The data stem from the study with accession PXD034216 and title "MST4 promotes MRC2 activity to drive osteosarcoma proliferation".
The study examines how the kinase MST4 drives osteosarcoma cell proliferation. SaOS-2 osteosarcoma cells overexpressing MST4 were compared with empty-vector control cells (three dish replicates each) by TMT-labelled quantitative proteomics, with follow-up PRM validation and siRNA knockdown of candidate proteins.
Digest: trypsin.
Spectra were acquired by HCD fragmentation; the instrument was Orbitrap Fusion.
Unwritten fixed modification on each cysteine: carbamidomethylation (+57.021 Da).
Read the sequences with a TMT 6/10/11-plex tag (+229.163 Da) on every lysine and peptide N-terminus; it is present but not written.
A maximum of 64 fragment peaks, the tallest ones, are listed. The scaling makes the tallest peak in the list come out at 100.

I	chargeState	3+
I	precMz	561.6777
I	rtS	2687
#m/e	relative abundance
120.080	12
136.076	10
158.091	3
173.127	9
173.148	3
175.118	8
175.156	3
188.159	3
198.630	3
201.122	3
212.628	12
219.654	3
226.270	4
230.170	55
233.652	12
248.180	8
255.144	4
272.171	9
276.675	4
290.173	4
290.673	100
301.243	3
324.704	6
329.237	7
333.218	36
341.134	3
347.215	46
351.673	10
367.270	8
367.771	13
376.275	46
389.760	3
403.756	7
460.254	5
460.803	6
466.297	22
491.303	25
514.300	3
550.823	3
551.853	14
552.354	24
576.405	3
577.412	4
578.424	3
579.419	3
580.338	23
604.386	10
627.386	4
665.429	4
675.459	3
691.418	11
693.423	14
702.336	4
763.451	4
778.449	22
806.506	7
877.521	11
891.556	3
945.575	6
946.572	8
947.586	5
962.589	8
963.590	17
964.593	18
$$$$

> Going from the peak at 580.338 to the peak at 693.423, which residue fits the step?
The spacing of 113.085 matches leucine or isoleucine (L/I), whose residue mass is 113.084.

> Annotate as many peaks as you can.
{"y1 +K": 376.275, "y2 +D": 491.303, "y3 +L": 604.386, "y4 +S": 691.418, "y5 +S": 778.449, "y6 +V": 877.521, "b1 +V": 329.237, "b2 +H": 466.297, "b2++": 233.652, "b3 +N": 580.338, "b3++": 290.673, "b4 +L": 693.423, "b4++": 347.215, "b5 +L": 806.506, "b5++": 403.756, "a1": 301.243, "a4": 665.429, "int(SL-CO)": 173.127, "int(SL)": 201.122, "cleaved tag": 230.170}

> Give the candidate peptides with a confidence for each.
1. VHNLLVSSLDK - very strong, 99%

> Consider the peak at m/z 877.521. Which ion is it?
The ion y6 gives the peak at m/z 877.521; it corresponds to the last 6 residues (VSSLDK), charge 1+.

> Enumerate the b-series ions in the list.
b1, b2, b3, b4 and b5.

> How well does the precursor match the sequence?
theoretical_mz=561.6784; error=-1.2 ppm.